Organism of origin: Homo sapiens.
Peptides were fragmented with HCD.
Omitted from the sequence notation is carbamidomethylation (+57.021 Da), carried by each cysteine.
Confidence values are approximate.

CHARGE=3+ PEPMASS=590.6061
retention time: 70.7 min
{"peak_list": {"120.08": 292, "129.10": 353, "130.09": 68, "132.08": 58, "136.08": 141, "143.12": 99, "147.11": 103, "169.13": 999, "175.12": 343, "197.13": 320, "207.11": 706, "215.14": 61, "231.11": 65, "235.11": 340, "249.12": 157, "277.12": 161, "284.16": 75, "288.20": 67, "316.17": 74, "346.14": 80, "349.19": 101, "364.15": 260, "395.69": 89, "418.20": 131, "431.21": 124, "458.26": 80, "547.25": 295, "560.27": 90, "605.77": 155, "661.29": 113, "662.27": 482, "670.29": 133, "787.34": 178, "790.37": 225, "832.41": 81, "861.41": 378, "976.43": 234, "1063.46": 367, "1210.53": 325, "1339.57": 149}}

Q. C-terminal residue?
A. It is arginine (R).

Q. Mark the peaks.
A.
  175.12 y1+ +R
  418.20 y3+ +NE
  547.25 y4+ +E
  662.27 y5+ +D
  790.37 y6+ +K
  395.69 y6++
  861.41 y7+ +A
  431.21 y7++
  976.43 y8+ +D
  1063.46 y9+ +S
  1210.53 y10+ +F
  605.77 y10++
  1339.57 y11+ +E
  670.29 y11++
  787.34 y13++ +SF
  197.13 b2+ +PV
  284.16 b3+ +S
  560.27 b5+ +FE
  661.29 y11-H2O++
  169.13 a2+
  207.11 int(SF-CO)
  235.11 int(SF)
  249.12 int(FE-CO)
  277.12 int(FE)
  346.14 int(SFE-H2O)
  364.15 int(SFE)
  120.08 imm F

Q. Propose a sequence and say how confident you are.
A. PVSFEFSDAKDENER
Confidence in the match: firm, 99%

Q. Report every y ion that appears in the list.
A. y1, y3, y4, y5, y6, y7, y8, y9, y10, y11 and y13.